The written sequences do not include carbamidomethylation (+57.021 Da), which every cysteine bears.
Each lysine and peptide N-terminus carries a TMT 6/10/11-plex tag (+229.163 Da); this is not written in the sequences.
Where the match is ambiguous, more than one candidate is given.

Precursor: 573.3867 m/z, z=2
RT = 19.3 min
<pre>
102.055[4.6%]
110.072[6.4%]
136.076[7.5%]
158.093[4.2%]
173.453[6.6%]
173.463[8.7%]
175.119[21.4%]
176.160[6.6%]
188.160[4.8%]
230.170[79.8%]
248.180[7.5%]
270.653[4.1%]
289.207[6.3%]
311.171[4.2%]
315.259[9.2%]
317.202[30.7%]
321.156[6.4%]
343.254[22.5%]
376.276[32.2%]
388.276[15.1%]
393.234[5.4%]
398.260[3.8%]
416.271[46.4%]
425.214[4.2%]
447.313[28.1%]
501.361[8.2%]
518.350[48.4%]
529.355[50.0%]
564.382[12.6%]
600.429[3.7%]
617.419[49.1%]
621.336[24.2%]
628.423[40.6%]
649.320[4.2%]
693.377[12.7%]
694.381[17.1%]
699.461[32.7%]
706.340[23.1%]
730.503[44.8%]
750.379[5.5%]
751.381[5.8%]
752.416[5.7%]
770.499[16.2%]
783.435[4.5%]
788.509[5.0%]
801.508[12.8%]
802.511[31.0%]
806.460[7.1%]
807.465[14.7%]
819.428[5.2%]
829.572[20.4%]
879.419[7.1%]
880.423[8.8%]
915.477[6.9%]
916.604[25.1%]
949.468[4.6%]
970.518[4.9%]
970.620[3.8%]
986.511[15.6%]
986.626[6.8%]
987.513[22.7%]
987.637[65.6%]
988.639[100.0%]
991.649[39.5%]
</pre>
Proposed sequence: SVIVAAK
P(correct): 99%
PTMs: only the fixed ones
Molecular formula: C47[13C]8H98N10[15N]2O13
Calculated mass: 1144.7585 Da
Mass error: +0.3 ppm
Share of listed intensity explained: 48%
Bond coverage: 6 of 6
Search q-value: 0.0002
Species: Homo sapiens
Neutral mass: 1144.759 Da
Peak assignments:
376.276: y1
447.313: y2
518.350: y3
617.419: y4
730.503: y5
829.572: y6
317.202: b1
416.271: b2
529.355: b3
628.423: b4
699.461: b5
770.499: b6
398.260: b2-H2O
289.207: a1
388.276: a2
501.361: a3
600.429: a4
564.382: p-H2O 2+
230.170: cleaved tag

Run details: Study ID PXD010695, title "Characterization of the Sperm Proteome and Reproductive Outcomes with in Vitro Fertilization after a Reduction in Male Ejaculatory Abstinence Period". Derived from Homo sapiens. Conditions of this sample: material: sperm from semen; clinical group: normal. Digestion was done with trypsin. Instrument: Orbitrap Fusion, HCD.